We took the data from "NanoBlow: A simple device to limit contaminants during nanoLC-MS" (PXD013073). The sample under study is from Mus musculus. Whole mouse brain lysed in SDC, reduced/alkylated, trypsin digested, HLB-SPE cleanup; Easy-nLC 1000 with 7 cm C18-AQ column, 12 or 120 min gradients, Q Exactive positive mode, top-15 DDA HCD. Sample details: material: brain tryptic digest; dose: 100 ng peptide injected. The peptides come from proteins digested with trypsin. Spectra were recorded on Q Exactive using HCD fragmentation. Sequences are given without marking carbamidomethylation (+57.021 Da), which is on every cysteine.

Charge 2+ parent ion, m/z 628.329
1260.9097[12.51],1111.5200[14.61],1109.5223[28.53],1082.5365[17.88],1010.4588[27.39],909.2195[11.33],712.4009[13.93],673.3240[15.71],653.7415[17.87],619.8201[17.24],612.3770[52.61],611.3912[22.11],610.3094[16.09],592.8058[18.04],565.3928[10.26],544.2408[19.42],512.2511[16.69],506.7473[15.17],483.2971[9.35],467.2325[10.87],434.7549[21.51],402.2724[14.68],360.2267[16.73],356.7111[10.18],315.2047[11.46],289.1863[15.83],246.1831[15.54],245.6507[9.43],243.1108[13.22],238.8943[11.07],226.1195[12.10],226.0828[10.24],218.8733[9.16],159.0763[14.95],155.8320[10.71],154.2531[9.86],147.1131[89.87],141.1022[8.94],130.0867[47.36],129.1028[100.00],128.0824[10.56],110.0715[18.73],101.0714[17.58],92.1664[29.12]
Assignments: y1-H2O+ = 129.1028 | y1+ = 147.1131 | y1-NH3+ = 130.0867 | b12+ = 1109.5223 | b11+ = 1010.4588 | y9++ = 434.7549 | b5+ = 544.2408 | y12++ = 592.8058 | precursor-NH3++ = 619.8201 | y4+ = 360.2267 | y2+ = 246.1831 | b2+ = 159.0763 | y8+ = 712.4009
Leading candidate: ASNDRPPGTGGVK
Confidence: 99%
Share of listed intensity explained: 48% | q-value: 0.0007 | From protein: Adenylosuccinate synthetase isozyme 1 (Adss1, P28650) | Location: 6-18 | Organism: Mus musculus | Observed mass: 1254.643 Da | Residues whose order the peaks leave open: N3-D4, P6-T9